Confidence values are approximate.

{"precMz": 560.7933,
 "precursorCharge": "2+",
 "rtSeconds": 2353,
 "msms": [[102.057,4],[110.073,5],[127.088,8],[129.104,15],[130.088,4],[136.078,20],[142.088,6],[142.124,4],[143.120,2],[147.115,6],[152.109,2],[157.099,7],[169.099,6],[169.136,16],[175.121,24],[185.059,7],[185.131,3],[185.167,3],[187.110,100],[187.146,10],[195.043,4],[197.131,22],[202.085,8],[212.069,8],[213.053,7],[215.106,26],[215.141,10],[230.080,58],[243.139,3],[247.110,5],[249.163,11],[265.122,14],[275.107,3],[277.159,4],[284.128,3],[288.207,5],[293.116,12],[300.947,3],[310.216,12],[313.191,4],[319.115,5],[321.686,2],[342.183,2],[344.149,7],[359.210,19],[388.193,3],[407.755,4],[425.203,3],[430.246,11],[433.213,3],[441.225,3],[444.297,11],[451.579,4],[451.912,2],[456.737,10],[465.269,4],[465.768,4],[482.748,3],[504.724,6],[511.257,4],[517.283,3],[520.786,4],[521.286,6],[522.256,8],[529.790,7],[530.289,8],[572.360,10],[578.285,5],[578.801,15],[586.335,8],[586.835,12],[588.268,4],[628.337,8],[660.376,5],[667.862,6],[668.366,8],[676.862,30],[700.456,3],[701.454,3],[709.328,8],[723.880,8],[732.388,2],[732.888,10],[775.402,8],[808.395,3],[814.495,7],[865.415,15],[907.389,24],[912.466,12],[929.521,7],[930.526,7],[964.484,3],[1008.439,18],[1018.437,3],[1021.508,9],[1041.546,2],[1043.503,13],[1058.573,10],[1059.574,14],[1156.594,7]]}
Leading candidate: VGVGVMHYMK - 90%
Formula: C50H81N13O12S2; Precursor error: +13.5 ppm; Backbone bonds with an ion: 8 of 9; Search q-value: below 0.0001; Residues the ladder does not order: Y8-M9
Peak annotations:
y1 147.12
y3 441.23
y4 578.29
y5 709.33
y6 808.40
y7 865.42
y7^2 433.21
y8 964.48
y8^2 482.75
y9 1021.51
y9^2 511.26
b2 157.10
b4 313.19
y1-17 130.09
a2 129.10
Imm-H 110.07
Imm-Y 136.08
Probable co-eluting peptide: DVEYIEDNKQGVIR (3+, m/z 559.96): y1 175.12, b2 215.11, y2 288.21, b3 344.15, y4 444.30, y5 572.36, y6 700.46, y7 814.50, y9 1058.57

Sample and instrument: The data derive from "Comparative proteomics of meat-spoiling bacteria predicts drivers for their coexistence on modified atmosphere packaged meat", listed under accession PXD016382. Sample details: material: bacterial cells; medium: meat simulation medium; time: exponential growth phase. For digestion, trypsin was used. Spectra from Q Exactive HF-X, fragmentation method HCD.